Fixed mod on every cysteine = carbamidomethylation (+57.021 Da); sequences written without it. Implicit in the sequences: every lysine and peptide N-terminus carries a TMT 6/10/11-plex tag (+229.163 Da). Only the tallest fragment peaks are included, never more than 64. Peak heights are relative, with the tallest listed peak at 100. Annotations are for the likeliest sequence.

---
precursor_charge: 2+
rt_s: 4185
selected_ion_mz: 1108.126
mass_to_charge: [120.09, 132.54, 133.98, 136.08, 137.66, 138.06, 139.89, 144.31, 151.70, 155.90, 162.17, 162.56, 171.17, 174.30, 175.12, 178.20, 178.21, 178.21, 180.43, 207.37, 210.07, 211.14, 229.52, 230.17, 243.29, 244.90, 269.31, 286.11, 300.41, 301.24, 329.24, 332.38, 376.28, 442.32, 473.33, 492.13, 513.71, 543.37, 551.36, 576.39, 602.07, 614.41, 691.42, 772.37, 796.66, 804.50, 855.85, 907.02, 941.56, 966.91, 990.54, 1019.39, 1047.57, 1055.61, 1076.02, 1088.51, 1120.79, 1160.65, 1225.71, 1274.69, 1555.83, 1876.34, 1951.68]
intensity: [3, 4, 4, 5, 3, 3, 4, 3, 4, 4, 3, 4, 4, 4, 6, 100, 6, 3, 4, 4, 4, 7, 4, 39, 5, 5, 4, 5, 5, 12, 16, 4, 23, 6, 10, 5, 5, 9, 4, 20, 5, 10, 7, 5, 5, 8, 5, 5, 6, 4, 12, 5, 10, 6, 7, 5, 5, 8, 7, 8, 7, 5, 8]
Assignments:
  230.17 intact tag
  301.24 a1
  329.24 b1
  376.28 y1
  442.32 b2
  543.37 b3
  576.39 y3
  614.41 b4
  691.42 y4
  804.50 y5
  941.56 y6
  990.54 b7
  1047.57 b8
  1055.61 y7
  1160.65 b9
  1225.71 y9
  1274.69 b10
Peptide: VITAFNDGLNHLDSLK (secure, 99%)
Elemental formula: C94[13C]8H165N23[15N]2O29 | Calculated monoisotopic mass: 2214.2414 Da

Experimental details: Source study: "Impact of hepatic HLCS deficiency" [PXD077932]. Species: Mus musculus. enzyme=trypsin. The mass spectrometer used was Orbitrap Fusion Lumos, with HCD as the fragmentation method.